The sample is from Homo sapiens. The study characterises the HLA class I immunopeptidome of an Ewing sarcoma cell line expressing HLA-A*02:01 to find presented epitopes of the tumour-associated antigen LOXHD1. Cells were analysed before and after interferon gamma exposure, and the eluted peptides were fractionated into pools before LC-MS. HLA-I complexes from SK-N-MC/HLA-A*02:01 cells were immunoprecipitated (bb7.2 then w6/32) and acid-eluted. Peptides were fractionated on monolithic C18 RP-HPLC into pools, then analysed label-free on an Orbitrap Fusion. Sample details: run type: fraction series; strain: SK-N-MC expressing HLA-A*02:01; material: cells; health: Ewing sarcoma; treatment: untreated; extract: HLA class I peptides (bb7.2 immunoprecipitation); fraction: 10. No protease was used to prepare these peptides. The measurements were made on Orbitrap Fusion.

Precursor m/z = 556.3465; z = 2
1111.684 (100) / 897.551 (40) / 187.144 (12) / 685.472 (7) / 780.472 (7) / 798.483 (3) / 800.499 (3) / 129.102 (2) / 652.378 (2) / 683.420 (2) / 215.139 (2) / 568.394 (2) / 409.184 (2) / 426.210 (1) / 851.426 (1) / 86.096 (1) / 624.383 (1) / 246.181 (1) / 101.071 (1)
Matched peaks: y2+ +KV (246.181), y6+ (685.472), y7+ +D (800.499), y8+ +P (897.551), b2+ +TL (215.139), a2+ (187.144), precursor+ (1111.684), int(PDGR) (426.210), int(PDGRII) (652.378), L/I immonium (86.096)
Peptide call: TLPDGRIIKV (highly likely, 90%)
Mods: none
Chemical formula: C50H90N14O14
Monoisotopic mass: 1110.6761 Da
Precursor mass error: +2.1 ppm
Matched intensity: 89%
Bond coverage: 4 of 9
Protein's organism: Homo sapiens
Neutral mass: 1110.678 Da
Residues the ladder does not order: T1-L2, G5-I8, K9-V10